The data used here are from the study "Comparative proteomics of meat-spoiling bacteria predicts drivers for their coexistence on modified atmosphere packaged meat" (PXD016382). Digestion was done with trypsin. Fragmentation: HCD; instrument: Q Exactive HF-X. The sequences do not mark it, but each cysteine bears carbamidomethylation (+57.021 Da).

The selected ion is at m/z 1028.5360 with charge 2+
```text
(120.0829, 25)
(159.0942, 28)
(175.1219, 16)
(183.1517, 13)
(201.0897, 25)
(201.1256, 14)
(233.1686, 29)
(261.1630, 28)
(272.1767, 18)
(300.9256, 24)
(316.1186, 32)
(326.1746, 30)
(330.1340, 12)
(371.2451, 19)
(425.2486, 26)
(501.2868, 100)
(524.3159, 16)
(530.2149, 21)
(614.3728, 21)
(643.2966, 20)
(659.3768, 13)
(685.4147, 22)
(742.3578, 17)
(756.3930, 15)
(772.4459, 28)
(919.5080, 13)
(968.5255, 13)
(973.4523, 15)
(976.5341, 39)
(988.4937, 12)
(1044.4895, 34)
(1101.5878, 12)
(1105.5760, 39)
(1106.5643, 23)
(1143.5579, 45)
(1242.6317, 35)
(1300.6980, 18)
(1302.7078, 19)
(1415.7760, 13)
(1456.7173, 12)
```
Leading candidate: FLEPIDVVVADGFGED[Dehydrated]VPR (prob. 0.35); or FLEPIDVVVAD[Dehydrated]GFGEDVPR (prob. 0.35); or FLEPIDVVVADGFGE[Dehydrated]DVPR (prob. 0.15); or none of these (prob. 0.15)
Too few site-determining ions to place the modification firmly.
Organism: Brochothrix thermosphacta
Precursor neutral mass: 2055.057 Da
Marked peaks for the leading candidate: 175.1219 [y1+ +R], 272.1767 [y2+ +P], 371.2451 [y3+ +V], 973.4523 [y9+], 1044.4895 [y10+ +A], 1143.5579 [y11+ +V], 1242.6317 [y12+ +V], 1456.7173 [y14+ +DV], 261.1630 [b2+ +FL], 233.1686 [a2+], 326.1746 [internal-PID], 425.2486 [internal-PIDV], 524.3159 [internal-PIDVV], 120.0829 [Imm-F]